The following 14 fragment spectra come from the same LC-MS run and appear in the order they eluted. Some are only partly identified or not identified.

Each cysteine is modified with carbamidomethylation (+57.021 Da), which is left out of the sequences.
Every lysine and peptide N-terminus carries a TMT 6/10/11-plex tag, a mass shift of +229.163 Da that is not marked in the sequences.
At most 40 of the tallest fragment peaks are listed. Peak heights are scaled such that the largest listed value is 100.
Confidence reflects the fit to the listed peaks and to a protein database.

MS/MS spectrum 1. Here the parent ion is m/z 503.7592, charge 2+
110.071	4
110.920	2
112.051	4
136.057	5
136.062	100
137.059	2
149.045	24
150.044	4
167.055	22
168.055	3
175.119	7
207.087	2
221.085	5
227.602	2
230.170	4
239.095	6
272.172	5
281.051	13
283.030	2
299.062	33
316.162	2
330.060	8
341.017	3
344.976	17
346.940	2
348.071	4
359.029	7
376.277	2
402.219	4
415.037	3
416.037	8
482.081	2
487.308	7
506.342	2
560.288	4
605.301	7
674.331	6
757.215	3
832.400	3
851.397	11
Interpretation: GDTGNTGR (low, 55%)
Peaks accounted for: 175.12 (y1), 230.17 (whole tag), 316.16 (y3-NH3), 402.22 (b2), 560.29 (b4), 605.30 (y6), 674.33 (b5), 832.40 (b7)

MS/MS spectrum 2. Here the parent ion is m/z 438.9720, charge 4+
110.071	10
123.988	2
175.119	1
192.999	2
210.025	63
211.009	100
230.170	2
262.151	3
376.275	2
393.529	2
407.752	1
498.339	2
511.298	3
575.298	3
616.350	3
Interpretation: M[+15.9949]LHDNRDDPAAPR (low, 60%)
Peaks accounted for: 110.07 (imm H), 175.12 (y1), 230.17 (whole tag), 511.30 (y5)

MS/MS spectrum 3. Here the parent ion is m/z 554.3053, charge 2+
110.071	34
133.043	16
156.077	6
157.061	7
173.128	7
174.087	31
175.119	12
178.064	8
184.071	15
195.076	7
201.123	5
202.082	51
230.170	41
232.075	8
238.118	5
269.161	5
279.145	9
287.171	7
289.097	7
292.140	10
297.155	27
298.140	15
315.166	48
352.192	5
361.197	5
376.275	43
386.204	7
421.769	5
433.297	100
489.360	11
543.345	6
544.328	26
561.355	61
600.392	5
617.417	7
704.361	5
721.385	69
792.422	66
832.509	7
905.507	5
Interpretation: none found

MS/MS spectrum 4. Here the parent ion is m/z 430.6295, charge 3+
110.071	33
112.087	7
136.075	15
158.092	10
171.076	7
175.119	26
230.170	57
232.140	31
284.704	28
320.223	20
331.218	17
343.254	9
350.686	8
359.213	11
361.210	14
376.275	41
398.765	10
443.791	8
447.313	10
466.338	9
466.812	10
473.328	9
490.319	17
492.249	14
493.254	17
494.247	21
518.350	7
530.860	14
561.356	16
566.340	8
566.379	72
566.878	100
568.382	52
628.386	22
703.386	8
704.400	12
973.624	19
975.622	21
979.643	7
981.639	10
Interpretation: none found

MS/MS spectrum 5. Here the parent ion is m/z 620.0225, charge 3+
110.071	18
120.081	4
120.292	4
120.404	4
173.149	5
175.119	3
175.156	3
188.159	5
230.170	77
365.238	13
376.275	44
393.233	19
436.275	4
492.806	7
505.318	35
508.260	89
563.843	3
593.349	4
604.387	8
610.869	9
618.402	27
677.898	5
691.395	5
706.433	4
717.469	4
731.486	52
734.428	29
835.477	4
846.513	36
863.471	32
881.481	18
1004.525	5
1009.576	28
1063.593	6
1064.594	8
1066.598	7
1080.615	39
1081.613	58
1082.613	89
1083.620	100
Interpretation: SFLNTPDHLVEK (high, 90%)
Elemental formula: C79[13C]8H138N18[15N]2O24
Protein's organism: Mus musculus
Order not fixed by the main ion series: S1-N4, T5-D7
Peaks accounted for: 110.07 (imm H), 120.08 (imm F), 230.17 (whole tag), 376.28 (y1), 436.28 (a2), 505.32 (y2), 604.39 (y3), 691.40 (b4), 717.47 (y4), 1004.53 (b7)

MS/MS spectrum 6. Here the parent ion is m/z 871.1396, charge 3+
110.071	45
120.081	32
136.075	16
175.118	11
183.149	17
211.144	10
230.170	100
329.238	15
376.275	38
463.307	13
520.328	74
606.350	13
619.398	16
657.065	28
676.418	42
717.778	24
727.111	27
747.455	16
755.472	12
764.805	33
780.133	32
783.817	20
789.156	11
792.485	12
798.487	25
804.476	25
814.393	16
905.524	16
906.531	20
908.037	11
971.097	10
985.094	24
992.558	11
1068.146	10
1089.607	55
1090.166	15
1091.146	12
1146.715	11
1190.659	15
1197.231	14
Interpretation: DVVFVVGEGEDHDIPIGIDK (low, 50%)
Peaks accounted for: 110.07 (imm H), 120.08 (imm F), 230.17 (whole tag), 376.28 (y1), 814.39 (b13^2)
Probable co-eluting peptide: VIQLNREELSSLKPILTPSTGAGVGSK, charge 4, m/z 871.27; its peaks: 463.31 (y2), 520.33 (y3), 619.40 (y4), 676.42 (y5), 747.46 (y6), 804.48 (y7), 905.52 (y8), 992.56 (y9), 1089.61 (y10), 1190.66 (y11)

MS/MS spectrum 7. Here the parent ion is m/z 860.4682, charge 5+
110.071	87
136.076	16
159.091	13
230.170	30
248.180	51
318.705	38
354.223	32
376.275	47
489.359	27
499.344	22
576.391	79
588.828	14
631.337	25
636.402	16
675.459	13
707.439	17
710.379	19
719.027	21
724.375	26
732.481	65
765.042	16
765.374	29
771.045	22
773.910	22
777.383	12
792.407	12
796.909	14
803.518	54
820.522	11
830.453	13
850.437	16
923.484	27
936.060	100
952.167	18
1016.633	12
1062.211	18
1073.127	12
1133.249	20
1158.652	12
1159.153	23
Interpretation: no peptide assigned

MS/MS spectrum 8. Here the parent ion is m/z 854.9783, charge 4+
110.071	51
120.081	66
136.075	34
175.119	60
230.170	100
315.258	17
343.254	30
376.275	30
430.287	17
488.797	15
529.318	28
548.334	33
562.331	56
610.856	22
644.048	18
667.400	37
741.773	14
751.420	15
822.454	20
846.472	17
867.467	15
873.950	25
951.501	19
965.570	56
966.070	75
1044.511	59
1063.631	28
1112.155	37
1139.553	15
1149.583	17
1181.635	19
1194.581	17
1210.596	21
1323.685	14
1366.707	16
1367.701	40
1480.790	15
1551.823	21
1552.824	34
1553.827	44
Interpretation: SLFSSAENEPPVPLVGNWRPPQPVKGR (high, 90%)
Elemental formula: C150[13C]8H248N40[15N]2O42
Protein's organism: Mus musculus
Order not fixed by the main ion series: S1-L2, F3-S5, N8-E9, P11-V12, P13-G26
Peaks accounted for: 120.08 (imm F), 175.12 (y1), 230.17 (whole tag), 430.29 (b2), 644.05 (y15^3), 741.77 (y18^3), 751.42 (b5), 822.45 (b6), 951.50 (b7), 965.57 (y15^2), 966.07 (y15^2 iso1), 1063.63 (y17^2), 1112.16 (y18^2), 1194.58 (b9)

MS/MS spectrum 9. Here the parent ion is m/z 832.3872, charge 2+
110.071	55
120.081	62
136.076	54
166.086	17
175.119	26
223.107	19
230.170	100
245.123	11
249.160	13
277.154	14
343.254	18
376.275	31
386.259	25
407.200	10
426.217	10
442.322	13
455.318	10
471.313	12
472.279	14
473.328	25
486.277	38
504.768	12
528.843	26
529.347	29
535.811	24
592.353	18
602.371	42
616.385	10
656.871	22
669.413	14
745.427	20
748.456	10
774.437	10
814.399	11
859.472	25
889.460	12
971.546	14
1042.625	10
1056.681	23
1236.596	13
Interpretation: no confident match

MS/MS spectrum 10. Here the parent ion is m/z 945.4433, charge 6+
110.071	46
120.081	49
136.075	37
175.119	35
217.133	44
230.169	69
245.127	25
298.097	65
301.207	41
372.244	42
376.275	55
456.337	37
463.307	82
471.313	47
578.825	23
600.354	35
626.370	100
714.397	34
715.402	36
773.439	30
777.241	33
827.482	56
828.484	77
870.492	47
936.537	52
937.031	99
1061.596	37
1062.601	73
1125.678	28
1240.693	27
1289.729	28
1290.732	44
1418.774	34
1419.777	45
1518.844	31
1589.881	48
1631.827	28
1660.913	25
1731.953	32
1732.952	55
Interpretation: unknown
Some peaks fit a peptide that may have been co-isolated: AAVENLPTFLVELSR, charge 2, m/z 944.54; its peaks: 175.12 (y1), 372.24 (b2), 471.31 (b3), 600.35 (b4), 714.40 (b5), 827.48 (b6), 1061.60 (y9)

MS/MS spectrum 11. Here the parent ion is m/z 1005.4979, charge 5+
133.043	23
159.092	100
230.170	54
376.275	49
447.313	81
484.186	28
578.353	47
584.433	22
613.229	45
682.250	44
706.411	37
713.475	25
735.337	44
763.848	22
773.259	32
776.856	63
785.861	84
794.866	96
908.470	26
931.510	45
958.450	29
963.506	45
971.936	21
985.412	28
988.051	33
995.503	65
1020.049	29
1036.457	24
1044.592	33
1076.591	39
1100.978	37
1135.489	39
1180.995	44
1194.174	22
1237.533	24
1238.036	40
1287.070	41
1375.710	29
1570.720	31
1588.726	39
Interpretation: DYWTYHGSFTTPPCEECIVWLLLKEPM[+15.9949]TVSSDQMAK (high, 90%)
Elemental formula: C218[13C]12H347N48[15N]3O66S4
Protein's organism: Mus musculus
Order not fixed by the main ion series: D1-Y5, H6-T11, P12-C14, W20-L21, K24-V29, S31-D32
Peaks accounted for: 133.04 (imm C(cam)), 159.09 (imm W), 230.17 (whole tag), 376.28 (y1), 447.31 (y2), 484.19 (internal-PPCE), 578.35 (y3), 584.43 (internal-LLK), 613.23 (internal-PPCEE), 706.41 (y4), 713.48 (internal-LLKE), 735.34 (b10-H2O^2), 773.26 (internal-PPCEEC), 785.86 (b11-H2O^2), 794.87 (b11^2), 908.47 (y6), 931.51 (y13-CH4SO^2), 958.45 (b5), 963.51 (y13^2), 971.94 (b14^2), 988.05 (y14-CH4SO^2), 995.50 (y7), 1020.05 (y14^2), 1036.46 (b15^2), 1044.59 (y15-CH4SO^2), 1076.59 (y15^2), 1100.98 (b16^2), 1181.00 (b17^2), 1237.53 (b18^2), 1238.04 (b18^2 iso1), 1287.07 (b19^2), 1375.71 (y11-CH4SO), 1570.72 (b11-H2O), 1588.73 (b11)

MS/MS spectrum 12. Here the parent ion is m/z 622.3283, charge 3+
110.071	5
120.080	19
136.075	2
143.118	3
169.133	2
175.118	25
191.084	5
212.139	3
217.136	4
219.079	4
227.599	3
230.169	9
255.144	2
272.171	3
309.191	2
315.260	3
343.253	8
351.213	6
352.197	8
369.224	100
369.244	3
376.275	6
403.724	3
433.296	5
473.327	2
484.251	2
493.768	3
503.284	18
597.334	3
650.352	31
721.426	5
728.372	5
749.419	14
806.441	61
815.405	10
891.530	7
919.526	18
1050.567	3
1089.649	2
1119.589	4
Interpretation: LCFVGLMSMIDPPR (very high, 99%)
Elemental formula: C80[13C]4H138N19[15N]O21S3
Order not fixed by the main ion series: none
Peaks accounted for: 120.08 (imm F), 175.12 (y1), 191.08 (internal-MS-CO), 219.08 (internal-MS), 230.17 (whole tag), 255.14 (y2-NH3), 272.17 (y2), 315.26 (a1), 343.25 (b1), 351.21 (y3-H2O), 352.20 (y3-NH3), 369.22 (y3), 484.25 (y4), 503.28 (b2), 597.33 (y5), 650.35 (b3), 721.43 (a4), 728.37 (y6), 749.42 (b4), 806.44 (b5), 815.41 (y7), 891.53 (a6), 919.53 (b6), 1050.57 (b7), 1119.59 (b8-H2O)

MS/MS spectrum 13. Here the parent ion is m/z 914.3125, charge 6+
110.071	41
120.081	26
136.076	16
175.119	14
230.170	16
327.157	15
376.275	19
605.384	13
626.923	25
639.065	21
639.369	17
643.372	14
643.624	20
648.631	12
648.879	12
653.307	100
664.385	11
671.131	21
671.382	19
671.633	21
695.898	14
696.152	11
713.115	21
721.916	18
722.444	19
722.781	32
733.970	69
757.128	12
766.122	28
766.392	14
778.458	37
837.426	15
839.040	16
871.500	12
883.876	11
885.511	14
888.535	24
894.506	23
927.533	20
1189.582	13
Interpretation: unassigned

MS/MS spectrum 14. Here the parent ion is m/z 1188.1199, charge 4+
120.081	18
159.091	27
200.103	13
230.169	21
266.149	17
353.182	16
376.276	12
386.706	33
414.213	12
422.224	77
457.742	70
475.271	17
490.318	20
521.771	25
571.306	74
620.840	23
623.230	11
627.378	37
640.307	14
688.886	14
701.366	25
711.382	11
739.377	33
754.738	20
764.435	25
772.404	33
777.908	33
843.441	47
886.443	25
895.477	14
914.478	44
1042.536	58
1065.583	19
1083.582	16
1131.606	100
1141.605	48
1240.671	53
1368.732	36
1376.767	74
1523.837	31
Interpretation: GSTPEAAAQVVQWVSFADSDIVPPASTWVFPTLGIMHHNK (high, 90%)
Elemental formula: C212[13C]8H332N52[15N]2O61S
Protein's organism: Mus musculus
Order not fixed by the main ion series: G1-T3, P4-E5, W13-V22, P23-V29, P31-L33, G34-I35
Peaks accounted for: 120.08 (imm F), 159.09 (imm W), 200.10 (internal-AQ), 230.17 (whole tag), 266.15 (internal-PPA), 353.18 (internal-PPAS), 376.28 (y1), 414.21 (internal-VQW), 475.27 (b3), 490.32 (y2), 627.38 (y3), 640.31 (internal-PPASTW), 688.89 (y10^2), 701.37 (b5), 754.74 (y18^3), 764.44 (y4), 772.40 (b6), 843.44 (b7), 895.48 (y5), 914.48 (b8), 1042.54 (b9), 1065.58 (y7), 1131.61 (y18^2), 1141.61 (b10), 1240.67 (b11), 1368.73 (b12), 1376.77 (y10), 1523.84 (y11)

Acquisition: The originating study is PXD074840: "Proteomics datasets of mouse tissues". The biological material was derived from Mus musculus. Tissue-resolved proteome and N-glycoproteome atlas of adult male and female C57BL/6N mice across many tissues. Each tissue was analysed as a TMT 11-plex set of five males and five females plus a pooled reference. Conditions of this sample: strain: C57BL/6N; sex: male and female mixed in TMT set. Peptides were produced with trypsin as the protease. Which instrument and fragmentation? Orbitrap Exploris 240 and HCD.